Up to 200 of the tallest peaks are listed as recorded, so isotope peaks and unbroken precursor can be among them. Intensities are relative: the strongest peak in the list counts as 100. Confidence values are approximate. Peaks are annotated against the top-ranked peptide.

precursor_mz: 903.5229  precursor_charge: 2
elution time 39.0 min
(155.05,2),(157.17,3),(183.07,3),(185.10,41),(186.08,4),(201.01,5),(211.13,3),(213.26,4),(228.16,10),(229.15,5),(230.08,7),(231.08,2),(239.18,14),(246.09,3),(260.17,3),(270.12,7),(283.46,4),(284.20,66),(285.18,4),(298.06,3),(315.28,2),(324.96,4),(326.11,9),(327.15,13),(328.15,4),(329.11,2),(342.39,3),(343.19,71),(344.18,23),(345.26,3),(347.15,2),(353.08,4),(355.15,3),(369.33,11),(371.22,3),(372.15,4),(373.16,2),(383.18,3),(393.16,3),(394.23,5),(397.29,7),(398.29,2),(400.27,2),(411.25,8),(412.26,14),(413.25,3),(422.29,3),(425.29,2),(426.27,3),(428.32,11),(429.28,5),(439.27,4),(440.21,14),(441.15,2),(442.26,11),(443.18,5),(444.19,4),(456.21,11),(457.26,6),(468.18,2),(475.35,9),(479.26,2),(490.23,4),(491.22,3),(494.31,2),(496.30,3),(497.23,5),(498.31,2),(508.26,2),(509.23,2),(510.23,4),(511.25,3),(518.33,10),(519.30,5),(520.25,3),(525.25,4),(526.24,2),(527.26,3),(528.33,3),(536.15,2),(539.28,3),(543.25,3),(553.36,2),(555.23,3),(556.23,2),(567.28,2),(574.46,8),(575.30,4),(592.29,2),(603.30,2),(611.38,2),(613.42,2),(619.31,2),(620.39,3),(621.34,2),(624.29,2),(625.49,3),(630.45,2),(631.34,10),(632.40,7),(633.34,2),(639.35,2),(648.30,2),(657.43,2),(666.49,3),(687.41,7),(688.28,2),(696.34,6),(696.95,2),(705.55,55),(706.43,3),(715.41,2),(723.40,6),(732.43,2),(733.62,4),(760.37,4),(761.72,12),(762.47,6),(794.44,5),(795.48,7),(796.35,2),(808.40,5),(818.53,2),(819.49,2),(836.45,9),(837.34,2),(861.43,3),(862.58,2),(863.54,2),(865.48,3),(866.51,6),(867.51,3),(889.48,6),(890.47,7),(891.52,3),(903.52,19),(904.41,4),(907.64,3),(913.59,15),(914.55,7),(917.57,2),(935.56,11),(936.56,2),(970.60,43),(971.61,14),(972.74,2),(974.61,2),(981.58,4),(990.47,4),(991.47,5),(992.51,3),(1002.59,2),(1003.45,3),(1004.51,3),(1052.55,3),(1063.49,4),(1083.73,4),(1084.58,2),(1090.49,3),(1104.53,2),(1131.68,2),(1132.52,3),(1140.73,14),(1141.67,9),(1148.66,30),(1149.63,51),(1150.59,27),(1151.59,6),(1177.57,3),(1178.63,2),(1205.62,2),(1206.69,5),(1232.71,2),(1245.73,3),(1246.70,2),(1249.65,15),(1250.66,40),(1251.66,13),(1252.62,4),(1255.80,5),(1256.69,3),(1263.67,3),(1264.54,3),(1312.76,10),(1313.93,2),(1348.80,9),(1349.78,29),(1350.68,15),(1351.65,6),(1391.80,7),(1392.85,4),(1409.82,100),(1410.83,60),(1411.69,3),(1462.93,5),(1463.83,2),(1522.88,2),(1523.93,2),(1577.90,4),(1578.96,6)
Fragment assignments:
260.17: y2
475.35: y5
574.46: y6
687.41: y7
913.59: y9
970.60: y10
1083.73: y11
1140.73: y12
1255.80: y13
1312.76: y14
1409.82: y15
705.55: y15²⁺
185.10: b2
284.20: b3
397.29: b4
666.49: b7
723.40: b8
836.45: b9
1232.71: b13
400.27: y4-H2O
1391.80: y15-H2O
818.53: b9-H2O
157.17: a2
369.33: a4
398.29: b4+i
575.30: y6+i
688.28: y7+i
837.34: b9+i
914.55: y9+i
971.61: y10+i
1084.58: y11+i
1141.67: y12+i
1256.69: y13+i
1410.83: y15+i
Best hit: IAVIPGDGIGPEIVGASIK
Estimated probability: 99%
Lower-ranked matches: nothing close
Calculated mass: 1805.0299 Da
Precursor mass error: +0.8 ppm
Explained intensity: 36%
Backbone bonds with an ion: 13 of 18
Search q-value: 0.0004
Order not shown by the fragments: I1-A2, P11-E12, G15-S17, I18-K19

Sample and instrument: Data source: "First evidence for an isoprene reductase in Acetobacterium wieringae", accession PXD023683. Sample conditions: organism: enrichment culture (Acetobacterium wieringae and Comamonas sp.); material: cells; medium: H2/bicarbonate minimal medium; treatment: no isoprene; time: 10 days. Proteins were digested with trypsin. The spectra come from Orbitrap Fusion Lumos, and fragmentation was by HCD. Fragment m/z values are accurate only to about 0.5.